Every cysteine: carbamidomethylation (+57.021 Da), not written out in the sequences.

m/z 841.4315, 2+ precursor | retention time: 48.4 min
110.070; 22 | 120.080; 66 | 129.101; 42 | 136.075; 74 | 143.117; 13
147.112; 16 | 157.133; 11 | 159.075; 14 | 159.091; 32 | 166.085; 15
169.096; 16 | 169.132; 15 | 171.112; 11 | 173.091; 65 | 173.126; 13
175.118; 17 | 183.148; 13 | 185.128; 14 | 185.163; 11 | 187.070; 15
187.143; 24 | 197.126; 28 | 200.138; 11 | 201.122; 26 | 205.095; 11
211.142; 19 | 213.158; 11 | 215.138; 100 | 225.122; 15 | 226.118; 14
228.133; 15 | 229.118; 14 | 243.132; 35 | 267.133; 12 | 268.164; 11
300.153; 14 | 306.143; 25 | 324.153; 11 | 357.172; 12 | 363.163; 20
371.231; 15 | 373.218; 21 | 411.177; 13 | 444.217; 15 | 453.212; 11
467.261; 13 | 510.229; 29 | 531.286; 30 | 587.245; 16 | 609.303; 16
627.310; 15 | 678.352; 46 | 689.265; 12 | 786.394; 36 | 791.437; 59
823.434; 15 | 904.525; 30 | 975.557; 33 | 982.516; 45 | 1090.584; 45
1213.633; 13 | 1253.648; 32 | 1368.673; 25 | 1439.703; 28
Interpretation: ELADYDAIIFGTPTR
Match confidence: probable, 90%
Mods: none
Share of listed intensity explained: 50%
Backbone bonds with an ion: 11 of 14
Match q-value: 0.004
Order not fixed by the main ion series: E1-L2, G11-T12, P13-T14
Ion assignments: 175.12 is y1 +R, 373.22 is y3 +PT, 531.29 is y5 +GT, 678.35 is y6 +F, 791.44 is y7 +I, 904.53 is y8 +I, 975.56 is y9 +A, 1090.58 is y10 +D, 1253.65 is y11 +Y, 1368.67 is y12 +D, 1439.70 is y13 +A, 243.13 is b2 +EL, 225.12 is b2-H2O, 215.14 is a2, 157.13 is int(LA-CO), 159.08 is int(GT), 185.13 is int(LA), 187.07 is int(AD), 205.10 is int(FG), 300.15 is int(LAD), 306.14 is int(FGT), 357.17 is int(GTPT), 120.08 is Imm-F, 136.08 is Imm-Y

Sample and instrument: Sample conditions: organism: human gut metagenome; material: feces (ex vivo cultured gut microbiota). Peptides were produced with trypsin as the protease. Note that the data were acquired on Orbitrap Exploris 480 with HCD fragmentation.